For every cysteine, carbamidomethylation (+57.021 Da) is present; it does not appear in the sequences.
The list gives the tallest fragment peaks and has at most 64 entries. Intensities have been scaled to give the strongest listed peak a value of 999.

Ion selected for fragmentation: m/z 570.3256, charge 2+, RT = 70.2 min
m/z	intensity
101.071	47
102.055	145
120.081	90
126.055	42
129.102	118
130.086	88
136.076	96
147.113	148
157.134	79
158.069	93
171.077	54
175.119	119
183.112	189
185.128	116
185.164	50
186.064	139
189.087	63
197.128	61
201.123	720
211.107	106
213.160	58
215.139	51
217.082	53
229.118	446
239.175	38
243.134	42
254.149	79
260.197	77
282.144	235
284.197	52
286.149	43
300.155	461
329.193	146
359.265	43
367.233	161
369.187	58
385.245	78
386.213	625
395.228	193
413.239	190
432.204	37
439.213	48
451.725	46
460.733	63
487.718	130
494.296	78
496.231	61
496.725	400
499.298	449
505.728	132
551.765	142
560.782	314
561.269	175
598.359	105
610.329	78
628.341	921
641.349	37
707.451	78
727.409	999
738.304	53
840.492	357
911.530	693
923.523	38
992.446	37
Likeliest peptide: EVALVELGPGR
Confidence in the match: high, 99%
Mods: none
Theoretical neutral mass: 1138.6346 Da
Mass error: +1.8 ppm
Bond coverage: 8 of 10
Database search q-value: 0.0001
Measured neutral mass: 1138.637 Da
Peak labels: 102.06: a1; 157.13: int AL-CO; 175.12: y1; 185.13: int AL; 185.16: int LV-CO; 201.12: a2; 211.11: b2-H2O; 213.16: int LV; 215.14: int EL-CO; 229.12: b2; 243.13: int EL; 282.14: b3-H2O; 284.20: int VAL; 300.16: b3; 329.19: y3; 369.19: y4-NH3; 385.25: a4; 386.21: y4; 395.23: b4-H2O; 413.24: b4; 494.30: b5-H2O; 499.30: y5; 610.33: y6-H2O; 628.34: y6; 641.35: b6; 727.41: y7; 840.49: y8; 911.53: y9

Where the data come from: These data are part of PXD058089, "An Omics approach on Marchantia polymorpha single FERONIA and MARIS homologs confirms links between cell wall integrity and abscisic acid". The biological material was derived from Marchantia polymorpha. Experimental condition: run type: fraction series; material: thallus with rhizoids; pooled conditions: Tak-1, Tak-2, Mpfer-1, Mpmri-1; extract: strong cation exchange fractionation; fraction: SCX fraction 5. Digest: trypsin. MS/MS on Q Exactive Plus, fragmentation by HCD.